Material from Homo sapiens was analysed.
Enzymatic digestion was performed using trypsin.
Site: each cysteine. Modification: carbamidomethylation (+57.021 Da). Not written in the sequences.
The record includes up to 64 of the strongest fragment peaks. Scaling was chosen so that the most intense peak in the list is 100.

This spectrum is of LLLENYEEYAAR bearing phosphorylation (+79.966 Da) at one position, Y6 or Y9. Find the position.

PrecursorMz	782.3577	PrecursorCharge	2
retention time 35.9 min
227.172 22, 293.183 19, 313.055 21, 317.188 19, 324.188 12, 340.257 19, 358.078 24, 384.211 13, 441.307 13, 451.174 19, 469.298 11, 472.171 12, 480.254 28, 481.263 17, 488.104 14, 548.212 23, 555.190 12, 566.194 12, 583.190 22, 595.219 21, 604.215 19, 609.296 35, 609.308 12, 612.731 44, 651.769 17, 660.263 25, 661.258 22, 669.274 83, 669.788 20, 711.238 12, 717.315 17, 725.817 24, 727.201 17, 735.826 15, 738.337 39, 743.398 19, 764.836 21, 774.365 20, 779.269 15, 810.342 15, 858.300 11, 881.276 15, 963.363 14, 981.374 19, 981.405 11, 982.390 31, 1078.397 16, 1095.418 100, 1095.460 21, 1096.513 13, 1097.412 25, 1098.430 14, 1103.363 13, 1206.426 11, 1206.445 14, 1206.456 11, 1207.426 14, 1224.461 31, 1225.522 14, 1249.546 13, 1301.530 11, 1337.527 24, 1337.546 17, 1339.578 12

Putting the modification on Y6 matches y4 at 480.254, y5 at 609.296 and y6 at 738.337; putting it on Y9 does not. The site of modification is Y6; the peptide is LLLENY[Phospho]EEYAAR.

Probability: 0.99
Peaks accounted for: y8 1095.418, y10^2 669.274, y9^2 612.731, y6 738.337, y5 609.296, y9 1224.461, y4 480.254, y10-H2O^2 660.263, y11^2 725.817, int(NY[Phospho]) 358.078, y8^2 548.212, b2 227.172, y7 981.374, b3 340.257, y3 317.188, y9-NH3^2 604.215, y11-NH3^2 717.315, y10 1337.546, y8-NH3 1078.397, y9-NH3 1207.426, y7-H2O 963.363, y9-H2O 1206.445, a4 441.307, b10-NH3 1301.530, b4 469.298